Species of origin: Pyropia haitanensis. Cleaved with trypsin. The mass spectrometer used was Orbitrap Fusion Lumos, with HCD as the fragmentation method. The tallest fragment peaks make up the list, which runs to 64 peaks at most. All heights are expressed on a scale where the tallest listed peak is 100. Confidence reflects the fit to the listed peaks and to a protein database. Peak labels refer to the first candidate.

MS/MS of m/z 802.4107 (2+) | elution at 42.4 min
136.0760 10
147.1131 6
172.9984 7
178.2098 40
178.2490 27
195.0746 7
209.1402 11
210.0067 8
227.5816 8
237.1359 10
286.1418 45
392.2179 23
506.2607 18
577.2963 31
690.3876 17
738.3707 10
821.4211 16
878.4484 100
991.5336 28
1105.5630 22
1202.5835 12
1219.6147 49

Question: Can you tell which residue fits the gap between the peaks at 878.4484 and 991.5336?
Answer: They sit 113.0852 apart, and that matches leucine or isoleucine (L/I) (residue mass 113.0841).

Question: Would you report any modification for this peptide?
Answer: No reportable modification.

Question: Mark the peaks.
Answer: y1 +K = 147.11 | y4 +SGT = 392.22 | y5 +N = 506.26 | y6 +A = 577.30 | y7 +I = 690.39 | y8 +M = 821.42 | y9 +G = 878.45 | y10 +L = 991.53 | y11 +N = 1105.56 | y12 +N = 1219.61 | b3 +GDL = 286.14 | y12-NH3 = 1202.58

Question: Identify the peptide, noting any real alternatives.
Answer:
* GDLVNNLGMIANSGTK 99%